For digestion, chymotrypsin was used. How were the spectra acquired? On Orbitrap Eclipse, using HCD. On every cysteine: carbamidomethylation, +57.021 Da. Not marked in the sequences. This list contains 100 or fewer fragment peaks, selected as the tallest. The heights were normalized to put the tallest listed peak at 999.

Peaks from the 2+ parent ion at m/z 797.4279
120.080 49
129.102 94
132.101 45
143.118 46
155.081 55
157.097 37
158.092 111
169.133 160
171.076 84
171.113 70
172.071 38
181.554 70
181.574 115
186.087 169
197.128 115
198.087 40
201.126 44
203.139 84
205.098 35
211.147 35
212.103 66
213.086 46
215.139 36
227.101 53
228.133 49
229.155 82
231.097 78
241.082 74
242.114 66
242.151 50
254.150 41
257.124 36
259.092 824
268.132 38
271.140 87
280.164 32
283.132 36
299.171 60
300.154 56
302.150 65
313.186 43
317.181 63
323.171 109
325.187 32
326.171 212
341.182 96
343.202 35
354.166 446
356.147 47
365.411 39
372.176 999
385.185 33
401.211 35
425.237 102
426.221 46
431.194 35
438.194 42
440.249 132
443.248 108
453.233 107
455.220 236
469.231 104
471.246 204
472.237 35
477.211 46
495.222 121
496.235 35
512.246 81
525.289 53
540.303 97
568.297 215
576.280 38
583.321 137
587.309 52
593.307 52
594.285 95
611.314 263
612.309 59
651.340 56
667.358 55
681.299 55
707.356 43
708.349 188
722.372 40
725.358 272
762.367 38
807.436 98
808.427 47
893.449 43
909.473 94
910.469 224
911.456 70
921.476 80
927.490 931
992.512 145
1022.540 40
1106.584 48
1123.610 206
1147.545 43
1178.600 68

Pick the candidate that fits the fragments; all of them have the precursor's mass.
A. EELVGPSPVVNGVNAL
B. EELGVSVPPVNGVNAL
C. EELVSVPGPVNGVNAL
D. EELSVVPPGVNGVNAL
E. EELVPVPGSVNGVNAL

(E)

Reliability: near certain
Ions assigned: 129.102 (int GV-CO); 132.101 (y1); 155.081 (int PG); 157.097 (int GV); 158.092 (int NA-CO); 169.133 (int VP-CO); 172.071 (int NG); 186.087 (int NA); 197.128 (int VP); 203.139 (y2); 231.097 (a2); 241.082 (b2-H2O); 242.114 (int PGS); 254.150 (int VPG); 259.092 (b2); 271.140 (int VNG); 299.171 (y3-H2O); 300.154 (y3-NH3); 317.181 (y3); 341.182 (int VPGS); 354.166 (b3-H2O); 372.176 (b3); 385.185 (int NGVN); 443.248 (a4); 453.233 (b4-H2O); 471.246 (b4); 512.246 (int PGSVNG); 540.303 (a5); 568.297 (b5); 587.309 (y6); 667.358 (b6); 909.473 (y10-H2O); 910.469 (y10-NH3); 927.490 (y10); 1106.584 (y12-NH3); 1123.610 (y12); 1178.600 (b12)